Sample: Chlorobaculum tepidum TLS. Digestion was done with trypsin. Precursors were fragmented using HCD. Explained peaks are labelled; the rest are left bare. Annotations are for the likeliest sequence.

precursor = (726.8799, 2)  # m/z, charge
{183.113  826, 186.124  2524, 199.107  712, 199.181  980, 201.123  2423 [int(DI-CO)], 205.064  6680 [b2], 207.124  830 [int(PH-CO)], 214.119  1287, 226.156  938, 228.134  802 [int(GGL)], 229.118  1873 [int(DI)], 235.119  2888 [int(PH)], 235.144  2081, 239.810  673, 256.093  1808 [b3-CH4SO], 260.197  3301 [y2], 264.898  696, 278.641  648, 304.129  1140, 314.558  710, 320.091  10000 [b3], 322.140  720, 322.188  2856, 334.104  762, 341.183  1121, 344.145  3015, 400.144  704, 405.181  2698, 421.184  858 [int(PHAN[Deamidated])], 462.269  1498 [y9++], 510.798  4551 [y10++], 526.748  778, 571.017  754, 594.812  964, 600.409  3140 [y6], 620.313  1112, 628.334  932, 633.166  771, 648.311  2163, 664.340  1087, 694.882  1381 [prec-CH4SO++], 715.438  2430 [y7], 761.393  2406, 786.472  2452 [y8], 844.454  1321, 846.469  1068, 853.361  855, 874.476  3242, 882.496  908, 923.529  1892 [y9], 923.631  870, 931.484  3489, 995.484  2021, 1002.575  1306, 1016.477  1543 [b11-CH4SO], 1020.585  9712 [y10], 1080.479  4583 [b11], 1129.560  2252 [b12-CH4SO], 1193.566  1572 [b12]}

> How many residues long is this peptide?
Peptide length = 14 residues.

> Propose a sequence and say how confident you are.
M[Oxidation]GDIPHAN[Deamidated]GGLLLK - confident